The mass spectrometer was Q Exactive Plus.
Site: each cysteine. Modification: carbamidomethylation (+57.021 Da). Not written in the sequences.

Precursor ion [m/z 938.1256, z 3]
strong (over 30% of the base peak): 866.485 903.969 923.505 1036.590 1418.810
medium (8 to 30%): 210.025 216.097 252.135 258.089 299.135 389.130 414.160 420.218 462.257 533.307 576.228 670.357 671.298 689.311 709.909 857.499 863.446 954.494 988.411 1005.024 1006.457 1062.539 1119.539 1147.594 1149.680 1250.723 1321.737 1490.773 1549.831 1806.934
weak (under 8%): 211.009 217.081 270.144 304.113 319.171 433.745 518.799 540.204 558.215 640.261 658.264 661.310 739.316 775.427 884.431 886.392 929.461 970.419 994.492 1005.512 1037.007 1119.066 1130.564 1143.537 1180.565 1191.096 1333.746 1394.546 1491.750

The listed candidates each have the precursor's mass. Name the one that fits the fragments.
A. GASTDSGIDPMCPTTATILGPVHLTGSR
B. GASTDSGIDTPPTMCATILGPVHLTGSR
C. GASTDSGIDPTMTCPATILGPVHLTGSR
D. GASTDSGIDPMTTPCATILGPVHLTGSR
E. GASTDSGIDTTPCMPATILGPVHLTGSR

Candidate E.

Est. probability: 0.99
Marked peaks:
1418.81	y14
923.51	y9
903.97	y17++
1036.59	y10
866.49	y8
258.09	internal PC
1149.68	y11
1806.93	y17
709.91	y14++
389.13	internal PCM
1250.72	y12
1062.54	y20++
954.49	y18++
670.36	y6
988.41	b11-H2O
1147.59	y22++
252.14	internal PAT-H2O
462.26	y9++
689.31	b8
414.16	b5-H2O
1321.74	y13
420.22	y4
1549.83	y15
299.14	b4-H2O
576.23	b7
533.31	y5
1005.02	y19++
216.10	b3
671.30	b8-H2O
1191.10	y23++
775.43	y15++
658.26	internal PCMPAT
558.22	b7-H2O
270.14	internal PAT
661.31	a8
217.08	internal TD
1005.51	y19++ iso1
1119.07	y21++
1394.55	b14
518.80	y10++
304.11	internal STD
319.17	y3
433.75	y8++